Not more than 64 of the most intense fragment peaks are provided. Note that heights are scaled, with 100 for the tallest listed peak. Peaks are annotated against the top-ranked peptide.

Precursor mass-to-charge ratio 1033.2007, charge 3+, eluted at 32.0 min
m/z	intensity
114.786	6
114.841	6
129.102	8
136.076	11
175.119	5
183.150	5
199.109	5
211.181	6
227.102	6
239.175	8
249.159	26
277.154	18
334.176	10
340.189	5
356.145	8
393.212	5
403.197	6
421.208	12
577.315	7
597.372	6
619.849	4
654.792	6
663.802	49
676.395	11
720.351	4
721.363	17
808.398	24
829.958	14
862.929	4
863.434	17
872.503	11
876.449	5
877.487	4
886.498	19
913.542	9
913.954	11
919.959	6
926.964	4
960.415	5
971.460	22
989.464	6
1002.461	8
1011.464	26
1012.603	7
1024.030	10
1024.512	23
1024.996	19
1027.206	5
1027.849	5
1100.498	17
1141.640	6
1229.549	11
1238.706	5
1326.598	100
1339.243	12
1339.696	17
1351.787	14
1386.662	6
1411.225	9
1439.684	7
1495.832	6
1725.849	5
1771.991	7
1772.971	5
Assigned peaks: 175.119 y1 +R, 577.315 y5, 721.363 y7 +GS, 808.398 y8 +S, 971.460 y9 +Y, 1100.498 y10 +E, 1229.549 y11 +E, 1326.598 y12 +P, 663.802 y12++, 1439.684 y13 +L, 720.351 y13++, 1411.225 y26++, 277.154 b2 +IY, 334.176 b3 +G, 421.208 b4 +S, 829.958 b15++, 1771.991 b16 +L, 886.498 b16++, 654.792 y12-H2O++, 403.197 b4-H2O, 877.487 b16-H2O++, 249.159 a2, 393.212 a4, 199.109 int(PE-CO), 227.102 int(PE), 340.189 int(PIE), 356.145 int(PEE), 136.076 Imm-Y
Match: IYGSPIEVKKVSVEELPEEYSGSMTLGR (confidence 90%)
Formula: C137H221N33O46S
Theoretical neutral mass: 3096.5689 Da
Mass error: +3.7 ppm
Share of listed intensity explained: 58%
Bonds covered: 12 of 27
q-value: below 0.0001
Protein: ROK family protein (Amuc_0590, B2UPF0)
Location: 120-147
Taxon: Akkermansia muciniphila
Observed mass: 3096.580 Da

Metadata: Species sampled: Akkermansia muciniphila ATCC BAA-835. Experimental condition: strain: MucT (ATCC BAA-835); material: cells; medium: basal medium; treatment: vehicle control; time: 12 h. Protease: trypsin. Setup: Orbitrap Exploris 480, HCD.